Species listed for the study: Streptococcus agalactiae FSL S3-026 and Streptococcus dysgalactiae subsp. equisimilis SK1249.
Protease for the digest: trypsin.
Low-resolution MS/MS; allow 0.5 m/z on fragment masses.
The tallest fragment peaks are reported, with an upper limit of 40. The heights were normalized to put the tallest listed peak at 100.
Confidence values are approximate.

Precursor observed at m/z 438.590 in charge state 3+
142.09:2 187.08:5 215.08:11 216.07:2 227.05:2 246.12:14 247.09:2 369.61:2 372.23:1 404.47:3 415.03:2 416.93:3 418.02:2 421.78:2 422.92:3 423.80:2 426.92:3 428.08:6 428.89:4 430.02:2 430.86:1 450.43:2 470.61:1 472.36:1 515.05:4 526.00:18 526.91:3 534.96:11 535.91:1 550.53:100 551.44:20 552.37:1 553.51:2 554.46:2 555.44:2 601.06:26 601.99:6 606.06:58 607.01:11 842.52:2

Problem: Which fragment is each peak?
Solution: y2 = 246.12 | y9^2 = 515.05 | y10^2 = 550.53 | y11^2 = 601.06 | b2 = 215.08 | b8 = 842.52 | b10^2 = 534.96 | b10-H2O^2 = 526.00 | a2 = 187.08

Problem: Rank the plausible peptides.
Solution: LTAEVVTKPEVK (fairly confident, 90%)

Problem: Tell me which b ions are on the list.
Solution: b2, b8 and b10.

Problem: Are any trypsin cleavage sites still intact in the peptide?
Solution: No site was missed.